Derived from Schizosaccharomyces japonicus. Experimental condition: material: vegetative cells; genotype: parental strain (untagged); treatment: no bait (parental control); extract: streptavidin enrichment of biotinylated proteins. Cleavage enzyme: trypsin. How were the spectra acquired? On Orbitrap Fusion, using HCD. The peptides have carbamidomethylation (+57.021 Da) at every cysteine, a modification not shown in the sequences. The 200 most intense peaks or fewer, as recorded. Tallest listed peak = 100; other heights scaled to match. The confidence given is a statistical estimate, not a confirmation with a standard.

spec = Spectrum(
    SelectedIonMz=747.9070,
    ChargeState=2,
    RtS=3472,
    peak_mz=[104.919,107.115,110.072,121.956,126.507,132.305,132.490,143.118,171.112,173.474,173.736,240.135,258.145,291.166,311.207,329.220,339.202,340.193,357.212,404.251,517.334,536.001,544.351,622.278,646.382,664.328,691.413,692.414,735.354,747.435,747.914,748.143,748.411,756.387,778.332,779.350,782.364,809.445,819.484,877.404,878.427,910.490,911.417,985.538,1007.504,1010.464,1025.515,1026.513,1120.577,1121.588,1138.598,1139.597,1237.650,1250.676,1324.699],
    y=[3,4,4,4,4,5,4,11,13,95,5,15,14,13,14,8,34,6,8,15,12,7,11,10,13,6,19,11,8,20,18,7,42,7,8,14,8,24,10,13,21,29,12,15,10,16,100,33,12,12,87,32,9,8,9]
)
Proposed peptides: {"GLSVIDTYEILSGK": 0.99}
Modified residues: none; Theoretical neutral mass: 1493.7977 Da; Error: +1.2 ppm; Matched intensity: 53%; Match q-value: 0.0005; Neutral mass: 1493.799 Da
Explained peaks:
143.118  a2
171.112  b2
240.135  b3-H2O
258.145  b3
291.166  y3
329.220  a4
339.202  b4-H2O
357.212  b4
404.251  y4
517.334  y5
646.382  y6
809.445  y7
910.490  y8
1007.504  y9-H2O
1025.515  y9
1026.513  y9 M+1
1120.577  y10-H2O
1121.588  y10-H2O M+1
1138.598  y10
1139.597  y10 M+1
1324.699  y12